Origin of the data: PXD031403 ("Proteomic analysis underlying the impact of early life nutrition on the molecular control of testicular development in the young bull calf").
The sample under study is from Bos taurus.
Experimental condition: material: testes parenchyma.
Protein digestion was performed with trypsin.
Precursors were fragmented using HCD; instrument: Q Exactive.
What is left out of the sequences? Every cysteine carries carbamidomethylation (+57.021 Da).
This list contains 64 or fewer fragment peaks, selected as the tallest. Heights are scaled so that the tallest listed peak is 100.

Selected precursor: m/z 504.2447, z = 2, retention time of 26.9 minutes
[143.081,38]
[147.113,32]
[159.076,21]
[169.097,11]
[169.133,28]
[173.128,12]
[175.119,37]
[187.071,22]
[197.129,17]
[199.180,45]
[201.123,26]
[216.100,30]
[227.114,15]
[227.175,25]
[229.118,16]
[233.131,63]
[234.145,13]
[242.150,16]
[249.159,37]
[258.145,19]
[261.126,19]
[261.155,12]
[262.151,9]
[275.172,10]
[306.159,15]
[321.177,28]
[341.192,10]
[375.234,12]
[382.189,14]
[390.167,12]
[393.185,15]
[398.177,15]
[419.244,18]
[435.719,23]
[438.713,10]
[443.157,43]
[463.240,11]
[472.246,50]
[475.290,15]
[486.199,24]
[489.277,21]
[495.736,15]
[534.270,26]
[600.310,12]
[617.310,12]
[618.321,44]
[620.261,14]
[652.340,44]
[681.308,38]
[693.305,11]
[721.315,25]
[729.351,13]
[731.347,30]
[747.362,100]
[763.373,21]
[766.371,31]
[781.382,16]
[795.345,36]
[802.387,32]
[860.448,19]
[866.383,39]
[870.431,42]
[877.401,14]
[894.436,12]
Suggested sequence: M[Oxidation]LEENLSR
Assignment confidence: 99%
Competing matches: none
Theoretical neutral mass: 1006.4753 Da
Backbone bonds with an ion: 7 of 7
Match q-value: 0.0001
Taxon: Bos taurus
Ions assigned: 175.119 y1; 262.151 y2; 375.234 y3; 489.277 y4; 618.321 y5; 747.362 y6; 860.448 y7; 261.126 b2; 390.167 b3; 472.246 y4-NH3; 600.310 y5-H2O; 729.351 y6-H2O; 197.129 b2-CH4SO; 233.131 a2; 495.736 precursor-NH3^2
Probably co-isolated: AAANM[Oxidation]DLMR/2 at m/z 504.73, with 143.081 b2; 306.159 y2; 419.244 y3; 534.270 y4; 681.308 y5; 795.345 y6; 866.383 y7